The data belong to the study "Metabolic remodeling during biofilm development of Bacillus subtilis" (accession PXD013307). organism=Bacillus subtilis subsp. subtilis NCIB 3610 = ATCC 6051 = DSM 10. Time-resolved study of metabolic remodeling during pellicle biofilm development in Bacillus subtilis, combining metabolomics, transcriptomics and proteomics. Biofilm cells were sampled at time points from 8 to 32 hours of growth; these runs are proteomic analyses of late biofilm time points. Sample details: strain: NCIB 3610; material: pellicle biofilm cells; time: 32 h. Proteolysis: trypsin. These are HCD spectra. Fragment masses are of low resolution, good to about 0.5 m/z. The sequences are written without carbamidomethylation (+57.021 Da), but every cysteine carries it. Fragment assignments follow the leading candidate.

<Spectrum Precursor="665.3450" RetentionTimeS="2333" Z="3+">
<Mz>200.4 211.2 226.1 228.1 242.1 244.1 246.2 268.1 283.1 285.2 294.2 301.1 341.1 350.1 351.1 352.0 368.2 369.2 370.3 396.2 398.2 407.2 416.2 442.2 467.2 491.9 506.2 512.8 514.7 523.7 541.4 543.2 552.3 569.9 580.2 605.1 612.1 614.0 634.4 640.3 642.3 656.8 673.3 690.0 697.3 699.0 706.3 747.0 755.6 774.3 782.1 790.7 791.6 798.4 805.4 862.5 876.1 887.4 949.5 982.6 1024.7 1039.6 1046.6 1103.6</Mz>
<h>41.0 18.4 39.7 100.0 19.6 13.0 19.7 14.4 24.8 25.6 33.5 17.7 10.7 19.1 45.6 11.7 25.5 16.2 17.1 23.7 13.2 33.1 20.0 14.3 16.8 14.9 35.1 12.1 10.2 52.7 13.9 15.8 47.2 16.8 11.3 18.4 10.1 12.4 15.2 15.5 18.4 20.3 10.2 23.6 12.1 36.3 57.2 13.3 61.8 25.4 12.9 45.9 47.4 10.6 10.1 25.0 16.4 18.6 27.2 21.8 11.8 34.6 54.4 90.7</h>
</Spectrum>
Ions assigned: y2 (246.2) | y4 (416.2) | y6 (673.3) | y7 (774.3) | y8 (887.4) | y9 (1024.7) | y9++ (512.8) | y10++ (569.9) | y11++ (634.4) | y12++ (699.0) | y13++ (755.6) | y14++ (790.7) | y16++ (876.1) | b2 (244.1) | b3 (301.1) | y2-H2O (228.1) | y4-H2O (398.2) | b2-H2O (226.1) | b3-H2O (283.1) | b4-H2O (396.2) | b5-H2O (467.2) | b6-H2O (580.2)
Potential peptides:
1. ENGLALEENHLTQEGLVK, 99%
Elemental formula: C85H140N24O31 | Calculated monoisotopic mass: 1993.0116 Da | Matched intensity: 35% | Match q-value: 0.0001 | Precursor neutral mass: 1993.013 Da